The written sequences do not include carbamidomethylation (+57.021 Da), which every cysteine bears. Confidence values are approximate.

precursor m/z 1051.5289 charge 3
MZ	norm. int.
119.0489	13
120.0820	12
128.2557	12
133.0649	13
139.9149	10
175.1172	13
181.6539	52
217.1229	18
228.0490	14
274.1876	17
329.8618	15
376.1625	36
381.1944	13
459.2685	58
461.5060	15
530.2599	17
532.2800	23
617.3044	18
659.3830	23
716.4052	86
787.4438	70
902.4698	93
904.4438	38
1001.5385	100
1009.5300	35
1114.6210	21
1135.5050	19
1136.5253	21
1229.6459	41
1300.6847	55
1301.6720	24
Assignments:
175.1172 → y1 +R
274.1876 → y2 +V
459.2685 → y4 +GQ
659.3830 → y6 +SL
716.4052 → y7 +G
787.4438 → y8 +A
902.4698 → y9 +D
1001.5385 → y10 +V
1114.6210 → y11 +I
1229.6459 → y12 +D
1300.6847 → y13 +A
1009.5300 → y20(2+)
376.1625 → b3 +GW(kyn)Q
617.3044 → b6 +VAA
532.2800 → int PGTYL
120.0820 → F immonium
Best match: GW(kyn)QVAAGEFGQPGTYLSVADIVDAGSLGQVR - uncertain
Neutral mass: 3151.565 Da

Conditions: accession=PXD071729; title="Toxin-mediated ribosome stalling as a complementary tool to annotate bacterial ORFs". The material is from Mycobacterium tuberculosis H37Rv. Cleavage enzyme: trypsin. Instrument used: Orbitrap Eclipse.